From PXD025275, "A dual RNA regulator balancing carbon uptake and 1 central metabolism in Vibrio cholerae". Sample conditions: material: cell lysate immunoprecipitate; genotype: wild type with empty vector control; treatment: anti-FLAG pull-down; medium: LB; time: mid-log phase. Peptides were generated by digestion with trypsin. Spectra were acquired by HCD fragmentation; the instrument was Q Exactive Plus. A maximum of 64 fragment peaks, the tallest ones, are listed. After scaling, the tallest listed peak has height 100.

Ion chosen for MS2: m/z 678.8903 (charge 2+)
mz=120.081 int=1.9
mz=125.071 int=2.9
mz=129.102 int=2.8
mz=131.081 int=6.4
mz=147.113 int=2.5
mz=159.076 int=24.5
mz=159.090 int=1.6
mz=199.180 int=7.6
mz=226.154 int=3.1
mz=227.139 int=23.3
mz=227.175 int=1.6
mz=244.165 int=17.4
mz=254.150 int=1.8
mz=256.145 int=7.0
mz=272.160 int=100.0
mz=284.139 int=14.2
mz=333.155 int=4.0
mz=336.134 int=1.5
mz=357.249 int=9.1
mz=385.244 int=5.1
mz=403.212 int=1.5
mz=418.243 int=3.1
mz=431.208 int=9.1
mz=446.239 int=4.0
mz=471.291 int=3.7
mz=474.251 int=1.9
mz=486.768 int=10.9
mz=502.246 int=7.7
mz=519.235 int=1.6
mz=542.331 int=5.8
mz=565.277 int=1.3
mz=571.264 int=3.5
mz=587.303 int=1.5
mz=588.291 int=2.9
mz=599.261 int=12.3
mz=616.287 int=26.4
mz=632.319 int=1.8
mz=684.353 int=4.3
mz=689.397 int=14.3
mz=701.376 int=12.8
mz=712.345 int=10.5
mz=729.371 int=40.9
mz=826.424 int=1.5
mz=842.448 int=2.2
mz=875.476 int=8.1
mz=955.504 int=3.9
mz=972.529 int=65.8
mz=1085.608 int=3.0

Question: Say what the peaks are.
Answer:
y1 +K 147.113
y2 +P 244.165
y3 +I 357.249
y4 +N 471.291
y5 +A 542.331
y6 +F 689.397
y7 +W 875.476
y8 +P 972.529
y8^2 486.768
y9 +I 1085.608
b2 +SA 159.076
b3 +L 272.160
b4 +I 385.244
y1-H2O 129.102
y2-H2O 226.154
y2-NH3 227.139
y8-NH3 955.504
b3-H2O 254.150
a2 131.081
LI-CO internal 199.180
LI internal 227.175
PW-CO internal 256.145
PW internal 284.139
FAN internal 333.155
PWF internal 431.208
FANI internal 446.239
PWFA internal 502.246
WFAN internal 519.235
PWFAN internal 616.287
PWFANI internal 729.371
Imm-F 120.081
Imm-W 159.090

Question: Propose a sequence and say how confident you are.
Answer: SALIPWFANIPK - confident, 99%

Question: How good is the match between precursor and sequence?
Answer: Error in ppm: +4.3 (calculated m/z 678.8874).

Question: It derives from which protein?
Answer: lipopolysaccharide heptosyltransferase II (VC_0236, Q9KVB0), residues 94 to 105.

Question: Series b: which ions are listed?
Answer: b2, b3 and b4.

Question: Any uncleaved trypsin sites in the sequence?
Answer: It has none.